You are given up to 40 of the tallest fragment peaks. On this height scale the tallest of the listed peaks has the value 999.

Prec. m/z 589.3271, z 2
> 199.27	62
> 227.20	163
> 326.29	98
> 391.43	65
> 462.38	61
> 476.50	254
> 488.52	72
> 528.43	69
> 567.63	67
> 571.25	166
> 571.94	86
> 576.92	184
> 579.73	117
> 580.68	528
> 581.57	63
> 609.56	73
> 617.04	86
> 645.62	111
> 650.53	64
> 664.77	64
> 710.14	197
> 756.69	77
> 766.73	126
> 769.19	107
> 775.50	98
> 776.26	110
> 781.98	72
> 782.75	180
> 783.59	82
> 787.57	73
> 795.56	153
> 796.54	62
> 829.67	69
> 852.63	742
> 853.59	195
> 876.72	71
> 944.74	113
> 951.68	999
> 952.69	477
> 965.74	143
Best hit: LLVGGEFIDSK
Assignment confidence: 99%
Mods: none
Elemental formula: C54H88N12O17
Precursor error: +0.5 ppm
Intensity explained: 61%
Cleavages seen: 7 of 10
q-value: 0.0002
Stretches of unproven order: G5-E6, S10-K11
Peak labels:
462.38: y4
609.56: y5
795.56: y7
852.63: y8
951.68: y9
476.50: y9++
227.20: b2
326.29: b3
829.67: b8
944.74: b9
199.27: a2
580.68: parent-H2O++
796.54: y7 13C
853.59: y8 13C
952.69: y9 13C

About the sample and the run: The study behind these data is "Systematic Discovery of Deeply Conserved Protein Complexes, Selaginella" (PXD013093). Species of origin: Selaginella moellendorffii. Conditions of this sample: run type: fraction series; material: green tissue; extract: native protein extract, size exclusion chromatography; fraction: SEC fraction 04. Digested with trypsin. Measurements were performed with Orbitrap Fusion Lumos as the instrument. The fragment scans are low resolution (about ±0.5 m/z).